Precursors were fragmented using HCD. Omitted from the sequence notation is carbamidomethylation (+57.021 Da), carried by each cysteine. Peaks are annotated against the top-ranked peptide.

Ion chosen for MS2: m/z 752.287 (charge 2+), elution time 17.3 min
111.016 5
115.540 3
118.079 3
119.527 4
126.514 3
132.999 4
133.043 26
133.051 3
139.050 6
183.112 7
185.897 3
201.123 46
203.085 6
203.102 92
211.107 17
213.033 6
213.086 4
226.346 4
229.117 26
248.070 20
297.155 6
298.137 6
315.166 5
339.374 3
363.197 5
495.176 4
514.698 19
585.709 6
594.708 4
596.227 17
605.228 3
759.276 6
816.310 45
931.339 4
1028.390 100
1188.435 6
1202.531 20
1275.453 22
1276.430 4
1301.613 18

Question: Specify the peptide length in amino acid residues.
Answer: Residues: 12.

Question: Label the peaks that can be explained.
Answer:
ion	m/z
y3+	495.176
y4+	596.227
y6+	816.310
y7+	931.339
y8+	1028.390
y8++	514.698
y9++	594.708
y10+	1275.453
b2+	229.117
y9-H2O++	585.709
b2-H2O+	211.107
b3-H2O+	298.137
a2+	201.123
int. PD	213.086
int. SC	248.070
immonium C(cam)	133.043

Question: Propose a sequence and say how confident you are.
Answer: EVSCPDGYTCCR (prob. 0.99)

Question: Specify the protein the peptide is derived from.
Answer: Progranulin (GRN, P28799), residues 287 to 298.

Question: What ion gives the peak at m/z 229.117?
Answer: What appears at m/z 229.117 is b2+, namely the first 2 residues (EV), charge 1+.